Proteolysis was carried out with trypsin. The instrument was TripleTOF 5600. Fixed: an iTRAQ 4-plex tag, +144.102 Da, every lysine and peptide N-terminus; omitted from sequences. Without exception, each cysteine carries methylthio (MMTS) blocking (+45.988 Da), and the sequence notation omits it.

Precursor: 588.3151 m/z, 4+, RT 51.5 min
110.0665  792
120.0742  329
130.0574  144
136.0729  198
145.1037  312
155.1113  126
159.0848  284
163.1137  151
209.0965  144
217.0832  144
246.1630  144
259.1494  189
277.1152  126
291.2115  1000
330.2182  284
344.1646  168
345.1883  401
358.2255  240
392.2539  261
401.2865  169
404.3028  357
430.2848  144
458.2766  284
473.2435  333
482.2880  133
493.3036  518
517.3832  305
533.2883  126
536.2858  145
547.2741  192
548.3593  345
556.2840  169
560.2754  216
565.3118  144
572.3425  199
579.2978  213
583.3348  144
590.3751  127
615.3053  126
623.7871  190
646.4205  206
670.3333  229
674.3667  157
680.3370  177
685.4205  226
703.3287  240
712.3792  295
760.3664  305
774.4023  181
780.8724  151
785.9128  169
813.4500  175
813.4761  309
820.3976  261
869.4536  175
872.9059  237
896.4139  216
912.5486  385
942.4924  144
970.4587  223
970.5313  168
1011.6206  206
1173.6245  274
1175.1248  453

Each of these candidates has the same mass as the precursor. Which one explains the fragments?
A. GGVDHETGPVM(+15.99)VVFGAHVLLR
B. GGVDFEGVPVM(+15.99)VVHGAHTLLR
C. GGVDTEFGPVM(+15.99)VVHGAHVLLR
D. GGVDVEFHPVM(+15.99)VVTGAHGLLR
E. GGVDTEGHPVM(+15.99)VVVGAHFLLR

GGVDTEGHPVM(+15.99)VVVGAHFLLR, choice E. Matched ions (b and y): 8 for A, 4 for B, 5 for C, 4 for D and 13 for E.

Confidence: 99%
Explained peaks: y3+ (401.2865), y4+ (548.3593), y5+ (685.4205), y7+ (813.4761), y8+ (912.5486), y9+ (1011.6206), b2+ (259.1494), b3+ (358.2255), b4+ (473.2435), b6+ (703.3287), b7+ (760.3664), b10++ (547.2741), b12++ (670.3333), b5-H2O+ (556.2840), internal PVM(+15.99) (344.1646)
Probable second peptide in the scan: HSLTEEEFELLK/3 at m/z 588.32, with y2+ (404.3028), b3+ (482.2880), y3+ (517.3832), b4+ (583.3348), b5+ (712.3792)